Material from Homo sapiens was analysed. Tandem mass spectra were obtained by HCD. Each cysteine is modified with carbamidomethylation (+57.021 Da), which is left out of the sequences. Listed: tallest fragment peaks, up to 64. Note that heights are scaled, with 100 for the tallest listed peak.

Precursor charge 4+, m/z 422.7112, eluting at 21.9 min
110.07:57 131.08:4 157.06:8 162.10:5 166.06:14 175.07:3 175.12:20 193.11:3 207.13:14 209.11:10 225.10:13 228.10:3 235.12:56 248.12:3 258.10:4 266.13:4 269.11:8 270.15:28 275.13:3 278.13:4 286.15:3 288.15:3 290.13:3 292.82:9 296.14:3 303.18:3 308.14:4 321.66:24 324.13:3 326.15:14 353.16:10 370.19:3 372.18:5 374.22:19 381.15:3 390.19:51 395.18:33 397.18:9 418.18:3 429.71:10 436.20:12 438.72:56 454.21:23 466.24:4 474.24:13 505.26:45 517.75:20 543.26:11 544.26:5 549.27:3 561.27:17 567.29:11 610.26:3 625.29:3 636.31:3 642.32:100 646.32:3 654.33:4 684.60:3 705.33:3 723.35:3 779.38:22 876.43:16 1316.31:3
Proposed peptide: TSHAGLSSAPHHMAQR (near certain, 99%)
Mods: none; Error: +8.8 ppm; Explained intensity: 81%; Species: Homo sapiens; Measured neutral mass: 1686.816 Da; Order not shown by the fragments: T1-H3
Ions assigned:
642.32  y5
110.07  H immonium
235.12  internal PH
438.72  y7++
390.19  y6++
505.26  y4
321.66  y5++
454.21  b5
779.38  y6
175.12  y1
517.75  y9++
374.22  y3
561.27  y10++
876.43  y7
207.13  internal PH-CO
326.15  b3
225.10  internal SH
474.24  y8++
436.20  b5-H2O
567.29  b6
209.11  internal HA
397.18  b4
292.82  y7+++
269.11  internal HM
157.06  internal SS-H2O
372.18  internal PHH
266.13  internal HAG
308.14  b3-H2O
654.33  b7
278.13  internal SHA-H2O
549.27  b6-H2O
275.13  internal HH
723.35  b8-H2O
296.14  internal SHA
636.31  b7-H2O
646.32  y12++
303.18  y2
175.07  internal SS
286.15  y2-NH3
625.29  y5-NH3